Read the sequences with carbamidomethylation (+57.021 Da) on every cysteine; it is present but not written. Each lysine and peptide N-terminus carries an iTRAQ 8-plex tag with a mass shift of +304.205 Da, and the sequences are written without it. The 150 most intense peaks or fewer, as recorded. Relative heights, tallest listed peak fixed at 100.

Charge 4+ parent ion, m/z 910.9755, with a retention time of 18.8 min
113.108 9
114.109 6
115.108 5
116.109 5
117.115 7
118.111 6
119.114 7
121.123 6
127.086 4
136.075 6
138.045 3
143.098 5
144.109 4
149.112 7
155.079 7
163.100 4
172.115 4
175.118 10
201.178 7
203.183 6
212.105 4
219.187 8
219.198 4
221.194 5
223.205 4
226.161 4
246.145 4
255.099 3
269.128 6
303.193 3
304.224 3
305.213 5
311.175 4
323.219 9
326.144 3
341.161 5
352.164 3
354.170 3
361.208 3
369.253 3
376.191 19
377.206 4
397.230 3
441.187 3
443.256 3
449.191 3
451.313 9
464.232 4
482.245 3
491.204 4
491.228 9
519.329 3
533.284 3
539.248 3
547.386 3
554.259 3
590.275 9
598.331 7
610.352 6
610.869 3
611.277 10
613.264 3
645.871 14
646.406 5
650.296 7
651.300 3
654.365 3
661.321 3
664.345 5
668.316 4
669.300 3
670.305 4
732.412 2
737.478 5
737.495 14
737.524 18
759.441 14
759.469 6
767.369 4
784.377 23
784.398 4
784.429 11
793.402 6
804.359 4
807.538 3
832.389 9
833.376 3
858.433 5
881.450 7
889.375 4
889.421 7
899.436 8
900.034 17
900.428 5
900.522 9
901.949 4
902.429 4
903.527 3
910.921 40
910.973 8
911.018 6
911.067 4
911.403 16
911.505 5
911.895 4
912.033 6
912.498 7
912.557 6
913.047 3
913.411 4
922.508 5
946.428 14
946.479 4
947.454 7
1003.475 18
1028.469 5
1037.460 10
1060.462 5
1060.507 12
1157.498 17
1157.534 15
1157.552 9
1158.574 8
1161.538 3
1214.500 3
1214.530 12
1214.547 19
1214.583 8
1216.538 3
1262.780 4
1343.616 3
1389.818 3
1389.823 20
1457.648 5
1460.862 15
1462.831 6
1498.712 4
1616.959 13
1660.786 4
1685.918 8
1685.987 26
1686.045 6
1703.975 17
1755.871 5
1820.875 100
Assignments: y1 = 175.118, y4 = 376.191, y5 = 491.228, y7 = 661.321, y10 = 832.389, y11 = 889.421, y12 = 946.428, y14 = 1060.462, y15 = 1157.534, y16 = 1214.547, y17 = 1343.616, y19 = 1457.648, b1 = 737.524, b1^2 = 369.253, b6^2 = 645.871, b7 = 1389.823, b8 = 1460.862, b9^2 = 759.441, b10 = 1616.959, b11 = 1703.975, b11-H2O = 1685.987, b12-H2O^2 = 900.034, b12-NH3^2 = 900.522, p^4 = 910.973, int GPG = 212.105, int PGGGG = 326.144, int PQQEA = 554.259, intact tag = 305.213, tag reporter = 113.108, tag reporter = 114.109, tag reporter = 115.108, tag reporter = 116.109, tag reporter = 117.115, tag reporter = 118.111, tag reporter = 119.114
Peptide call: KPQQEAVAGVSIPGVGGGGEGPGGGGGGGAVDGGSR, 0.90
Calculated monoisotopic mass: 3639.8815 Da
Intensity explained: 32%
Backbone bonds with an ion: 19 of 35
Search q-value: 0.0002
Source protein: RRM domain-containing protein (Ahy_B01g052073, A0A445ANH1)
Organism: Arachis hypogaea
Residues whose order the peaks leave open: P2-A6, I12-G17, A30-V31, G33-S35

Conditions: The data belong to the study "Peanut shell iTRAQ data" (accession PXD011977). The sample is from Arachis hypogaea. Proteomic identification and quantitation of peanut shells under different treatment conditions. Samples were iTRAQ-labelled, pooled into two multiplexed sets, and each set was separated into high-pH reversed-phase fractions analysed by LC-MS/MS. Sample conditions: run type: fraction series; material: shell; extract: high-pH reversed-phase peptide fraction; itraq channels: mixed treatment conditions. Proteolysis: trypsin. The data come from TripleTOF 5600.